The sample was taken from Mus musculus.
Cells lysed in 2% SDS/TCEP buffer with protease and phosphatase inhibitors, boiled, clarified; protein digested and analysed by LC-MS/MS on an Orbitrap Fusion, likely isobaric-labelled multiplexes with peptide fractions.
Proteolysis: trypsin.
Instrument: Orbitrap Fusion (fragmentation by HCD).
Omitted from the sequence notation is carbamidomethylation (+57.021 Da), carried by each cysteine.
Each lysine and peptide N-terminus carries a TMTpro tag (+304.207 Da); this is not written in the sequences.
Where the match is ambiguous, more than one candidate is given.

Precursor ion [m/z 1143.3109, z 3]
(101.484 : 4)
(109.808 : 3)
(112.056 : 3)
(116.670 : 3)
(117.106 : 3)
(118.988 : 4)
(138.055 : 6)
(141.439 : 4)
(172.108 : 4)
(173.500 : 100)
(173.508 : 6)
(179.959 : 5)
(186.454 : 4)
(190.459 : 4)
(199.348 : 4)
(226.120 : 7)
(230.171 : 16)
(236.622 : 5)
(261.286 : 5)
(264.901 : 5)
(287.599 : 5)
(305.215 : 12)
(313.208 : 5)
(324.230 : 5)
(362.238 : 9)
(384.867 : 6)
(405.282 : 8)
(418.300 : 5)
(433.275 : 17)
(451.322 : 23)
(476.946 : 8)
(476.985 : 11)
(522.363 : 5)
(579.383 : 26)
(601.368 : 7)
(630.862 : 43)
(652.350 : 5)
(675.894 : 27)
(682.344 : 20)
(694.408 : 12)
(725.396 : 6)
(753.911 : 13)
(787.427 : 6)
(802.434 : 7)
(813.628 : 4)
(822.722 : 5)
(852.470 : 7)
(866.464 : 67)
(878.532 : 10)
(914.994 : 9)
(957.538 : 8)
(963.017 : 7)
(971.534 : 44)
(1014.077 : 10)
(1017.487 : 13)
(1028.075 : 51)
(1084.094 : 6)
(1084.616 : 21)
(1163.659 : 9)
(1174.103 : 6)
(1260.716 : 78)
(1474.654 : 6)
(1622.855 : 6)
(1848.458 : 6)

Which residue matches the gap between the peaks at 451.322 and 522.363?
The gap equals 71.041 and corresponds to alanine (A), which has a residue mass of 71.037.

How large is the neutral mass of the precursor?
Take the m/z, subtract 1.00728, multiply what remains by 3, and you get 3426.911 Da.

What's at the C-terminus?
K (lysine).

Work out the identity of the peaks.
226.120 -> int(PQ), 305.215 -> whole tag, 324.230 -> int(PLL), 362.238 -> b1, 405.282 -> a2, 433.275 -> b2, 451.322 -> y1, 522.363 -> y2, 579.383 -> y3, 601.368 -> b4, 630.862 -> y10^2+, 694.408 -> y4, 725.396 -> b9^2+, 753.911 -> b10^2+, 787.427 -> b6, 802.434 -> b11^2+, 866.464 -> b12^2+, 878.532 -> y6, 914.994 -> b13^2+, 963.017 -> b14-NH3^2+, 971.534 -> b14^2+, 1017.487 -> b8, 1028.075 -> b15^2+, 1084.616 -> b16^2+, 1163.659 -> y9, 1260.716 -> y10

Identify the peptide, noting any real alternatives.
GAPAADDDKGPQPLLLPPSTALDGAK (prob. 99%)

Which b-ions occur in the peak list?
b1, b2, b4, b6, b8, b9, b10, b11, b12, b13, b14, b15 and b16.

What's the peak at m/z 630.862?
Ion: y10^2+. m/z: 630.862. Corresponds to the last 10 residues (PPSTALDGAK), charge 2+.